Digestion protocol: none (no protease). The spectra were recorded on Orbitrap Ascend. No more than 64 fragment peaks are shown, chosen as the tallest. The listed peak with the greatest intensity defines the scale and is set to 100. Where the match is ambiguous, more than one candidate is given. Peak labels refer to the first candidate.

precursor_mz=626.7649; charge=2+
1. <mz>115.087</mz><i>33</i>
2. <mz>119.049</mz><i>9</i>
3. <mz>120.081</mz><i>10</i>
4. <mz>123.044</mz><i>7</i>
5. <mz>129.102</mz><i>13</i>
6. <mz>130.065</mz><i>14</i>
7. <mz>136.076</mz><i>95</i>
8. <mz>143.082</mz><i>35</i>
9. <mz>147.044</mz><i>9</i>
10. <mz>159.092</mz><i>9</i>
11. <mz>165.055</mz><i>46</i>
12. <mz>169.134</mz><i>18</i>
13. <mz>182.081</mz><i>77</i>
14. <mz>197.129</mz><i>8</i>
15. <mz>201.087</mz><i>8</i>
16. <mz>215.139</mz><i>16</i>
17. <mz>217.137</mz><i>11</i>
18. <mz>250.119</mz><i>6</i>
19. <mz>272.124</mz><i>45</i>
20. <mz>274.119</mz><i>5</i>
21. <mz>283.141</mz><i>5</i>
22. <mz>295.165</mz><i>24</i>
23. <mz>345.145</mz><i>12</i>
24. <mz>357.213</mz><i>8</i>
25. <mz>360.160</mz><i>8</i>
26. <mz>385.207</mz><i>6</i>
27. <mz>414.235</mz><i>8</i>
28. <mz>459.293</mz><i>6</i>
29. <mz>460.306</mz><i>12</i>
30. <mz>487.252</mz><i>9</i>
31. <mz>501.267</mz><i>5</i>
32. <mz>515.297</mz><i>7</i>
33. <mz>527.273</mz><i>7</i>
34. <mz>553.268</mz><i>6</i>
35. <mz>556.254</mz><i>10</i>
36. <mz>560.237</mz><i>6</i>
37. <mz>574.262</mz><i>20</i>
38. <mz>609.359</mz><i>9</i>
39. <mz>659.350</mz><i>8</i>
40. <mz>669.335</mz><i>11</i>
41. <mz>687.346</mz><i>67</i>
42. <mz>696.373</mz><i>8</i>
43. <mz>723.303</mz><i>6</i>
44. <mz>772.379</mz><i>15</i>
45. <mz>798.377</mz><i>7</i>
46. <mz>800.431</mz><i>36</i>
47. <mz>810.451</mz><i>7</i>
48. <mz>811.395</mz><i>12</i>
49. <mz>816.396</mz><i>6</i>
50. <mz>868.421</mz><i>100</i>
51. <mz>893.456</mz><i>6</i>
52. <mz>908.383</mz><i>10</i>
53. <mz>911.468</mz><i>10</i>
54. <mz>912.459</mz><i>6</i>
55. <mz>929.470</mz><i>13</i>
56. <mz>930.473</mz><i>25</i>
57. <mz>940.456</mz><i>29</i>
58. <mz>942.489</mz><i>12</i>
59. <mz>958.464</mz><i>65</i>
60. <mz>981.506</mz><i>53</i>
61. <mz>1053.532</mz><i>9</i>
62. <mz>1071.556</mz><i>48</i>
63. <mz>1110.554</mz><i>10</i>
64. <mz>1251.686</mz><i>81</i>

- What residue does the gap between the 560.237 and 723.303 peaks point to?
  The distance between the peaks is 163.066, which fits the residue mass of tyrosine (Y), 163.063.

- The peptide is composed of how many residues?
  Length: 10 residues.

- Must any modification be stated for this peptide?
  Nope.

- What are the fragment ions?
  182.081 y1, 345.145 y2, 360.160 b3, 560.237 b5, 723.303 b6, 908.383 b8, 217.137 a2, 136.076 immonium Y

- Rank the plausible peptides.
  LMDAEYANYY (very high, 99%)
Likely interfering peptide: AAEIGDKSWLY, charge 2, m/z 626.81; its peaks: 143.082 b2, 272.124 b3, 295.165 y2, 385.207 b4, 696.373 y5, 772.379 b8, 811.395 y6, 868.421 y7, 958.464 b9, 981.506 y8, 1110.554 y9